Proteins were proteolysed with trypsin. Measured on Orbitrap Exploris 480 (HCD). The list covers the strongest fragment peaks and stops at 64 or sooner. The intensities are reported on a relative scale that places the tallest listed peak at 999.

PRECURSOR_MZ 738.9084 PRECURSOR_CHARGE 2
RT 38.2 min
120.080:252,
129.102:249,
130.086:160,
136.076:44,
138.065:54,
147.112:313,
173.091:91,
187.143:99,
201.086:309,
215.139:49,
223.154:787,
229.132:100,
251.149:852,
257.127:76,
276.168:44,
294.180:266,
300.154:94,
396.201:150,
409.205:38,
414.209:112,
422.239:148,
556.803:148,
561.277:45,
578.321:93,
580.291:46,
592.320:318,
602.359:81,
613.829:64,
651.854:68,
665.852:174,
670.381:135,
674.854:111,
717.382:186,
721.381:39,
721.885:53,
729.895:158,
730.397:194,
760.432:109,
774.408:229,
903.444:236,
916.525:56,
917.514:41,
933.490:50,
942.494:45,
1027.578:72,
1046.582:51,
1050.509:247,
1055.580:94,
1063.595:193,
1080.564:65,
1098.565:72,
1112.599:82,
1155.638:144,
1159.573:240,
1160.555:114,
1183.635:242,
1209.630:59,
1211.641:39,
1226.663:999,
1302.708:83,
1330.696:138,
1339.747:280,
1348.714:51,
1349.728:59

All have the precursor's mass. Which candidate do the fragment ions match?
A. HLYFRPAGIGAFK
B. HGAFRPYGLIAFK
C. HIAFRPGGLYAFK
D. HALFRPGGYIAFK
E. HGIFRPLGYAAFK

The peptide is HLYFRPAGIGAFK (A).

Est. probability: 99%
Fragment ions: 147.11 y1, 294.18 y2, 422.24 y4, 760.43 y8, 916.53 y9, 1063.60 y10, 1226.66 y11, 613.83 y11++, 1339.75 y12, 670.38 y12++, 251.15 b2, 414.21 b3, 561.28 b4, 717.38 b5, 942.49 b8, 1055.58 b9, 1112.60 b10, 556.80 b10++, 1183.64 b11, 592.32 b11++, 1330.70 b12, 665.85 b12++, 129.10 y1-H2O, 130.09 y1-NH3, 276.17 y2-H2O, 1046.58 y10-NH3, 1209.63 y11-NH3, 396.20 b3-H2O, 223.15 a2, 1027.58 a9, 1155.64 a11, 1302.71 a12, 729.90 prec-H2O++, 730.40 prec-NH3++, 120.08 immonium F, 136.08 immonium Y